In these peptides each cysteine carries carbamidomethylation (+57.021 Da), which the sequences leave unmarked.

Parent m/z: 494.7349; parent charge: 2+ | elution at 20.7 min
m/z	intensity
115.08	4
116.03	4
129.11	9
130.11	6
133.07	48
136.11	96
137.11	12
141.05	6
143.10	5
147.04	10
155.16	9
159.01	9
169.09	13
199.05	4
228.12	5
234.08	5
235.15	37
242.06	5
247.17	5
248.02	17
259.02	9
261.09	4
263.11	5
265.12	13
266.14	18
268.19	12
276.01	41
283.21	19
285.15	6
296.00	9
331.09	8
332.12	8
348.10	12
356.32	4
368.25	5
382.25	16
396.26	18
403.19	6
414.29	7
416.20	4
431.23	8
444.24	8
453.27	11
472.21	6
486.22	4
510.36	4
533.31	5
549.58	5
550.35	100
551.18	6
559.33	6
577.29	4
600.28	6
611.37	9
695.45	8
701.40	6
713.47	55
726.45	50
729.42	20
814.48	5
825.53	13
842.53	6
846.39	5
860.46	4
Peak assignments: 155.16 is y1; 283.21 is y2; 382.25 is y3; 453.27 is y4; 550.35 is y5; 713.47 is y6; 276.01 is b2; 265.12 is y2-H2O; 266.14 is y2-NH3; 533.31 is y5-NH3; 259.02 is b2-NH3; 248.02 is a2; 136.11 is Y immonium; 551.18 is y5 iso1
Putative peptide: DCYPAVQK[Label:13C(6)15N(2)]
Estimated probability: 99%
Elemental formula: C36[13C]6H65N9[15N]2O14S
Monoisotopic mass: 987.4575 Da
Intensity explained: 47%
Neutral mass: 987.455 Da

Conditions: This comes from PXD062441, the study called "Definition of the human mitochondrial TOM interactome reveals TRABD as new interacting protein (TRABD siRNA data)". The biological material was derived from Homo sapiens. Sample conditions: strain: HEK293 Flp-In T-REx; material: whole cell lysate; medium: SILAC DMEM high glucose with 10% dialyzed FBS; time: 72 h after siRNA transfection; silac mix: TRABD siRNA versus non-targeting siRNA. The enzyme used for digestion was trypsin. Instrument: Orbitrap Ascend (fragmentation by HCD). Fragment tolerance: 0.5 m/z.